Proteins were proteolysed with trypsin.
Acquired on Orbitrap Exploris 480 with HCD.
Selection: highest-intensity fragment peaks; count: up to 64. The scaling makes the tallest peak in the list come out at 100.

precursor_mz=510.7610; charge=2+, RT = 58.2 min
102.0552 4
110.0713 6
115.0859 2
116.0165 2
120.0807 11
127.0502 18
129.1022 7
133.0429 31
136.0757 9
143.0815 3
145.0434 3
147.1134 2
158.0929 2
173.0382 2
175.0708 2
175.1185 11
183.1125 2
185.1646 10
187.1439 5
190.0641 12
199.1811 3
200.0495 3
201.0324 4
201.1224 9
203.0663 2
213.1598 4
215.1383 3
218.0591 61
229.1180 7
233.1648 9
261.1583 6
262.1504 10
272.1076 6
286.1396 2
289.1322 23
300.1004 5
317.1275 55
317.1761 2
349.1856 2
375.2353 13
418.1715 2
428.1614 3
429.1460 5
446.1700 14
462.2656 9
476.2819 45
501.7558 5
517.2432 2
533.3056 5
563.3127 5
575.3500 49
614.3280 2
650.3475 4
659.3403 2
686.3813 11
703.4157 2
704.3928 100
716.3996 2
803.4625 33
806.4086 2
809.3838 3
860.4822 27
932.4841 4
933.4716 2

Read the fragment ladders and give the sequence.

Neutral mass 1019.507 Da (precursor m/z 510.7610, 2+).

y-ion ladder, read starting at the C-terminus, from H2O plus a proton (19.018):
y1 175.1185: +156.1007 = R
y2 262.1504: +87.0319 = S
y3 375.2353: +113.0849 = L/I
y4 476.2819: +101.0466 = T
y5 575.3500: +99.0681 = V
y6 704.3928: +129.0428 = E
y7 803.4625: +99.0697 = V
y8 860.4822: +57.0197 = G
Step from the last y ion to MH+: 160.03 = C(+57.02)

The b series goes from the N-terminus, and its starting value is a proton (1.007):
b2 218.0591: +217.0518 = a gap consistent with C(+57.02) + G
b3 317.1275: +99.0684 = V
b4 446.1700: +129.0425 = E

The spectrum is assigned to C[+57.0215]GVEVTLSR, calculated mass 1019.507 Da. The masses do not tell L from I, so that choice is not read from the ladders.

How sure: confident
Fragment ions: imm(E) 102.0552; a1+ 133.0429; y1-NH3+ 158.0929; y1+ 175.1185; int. VT-H2O 183.1125; int. TL-CO 187.1439; a2+ 190.0641; b2-H2O+ 200.0495; int. VT 201.1224; int. TL 215.1383; b2+ 218.0591; int. VE 229.1180; y2+ 262.1504; int. GVE 286.1396; a3+ 289.1322; b3+ 317.1275; y3+ 375.2353; a4+ 418.1715; b4-H2O+ 428.1614; b4+ 446.1700; y4+ 476.2819; p-H2O++ 501.7558; y5+ 575.3500; y6-H2O+ 686.3813; y6+ 704.3928; y7+ 803.4625; y8+ 860.4822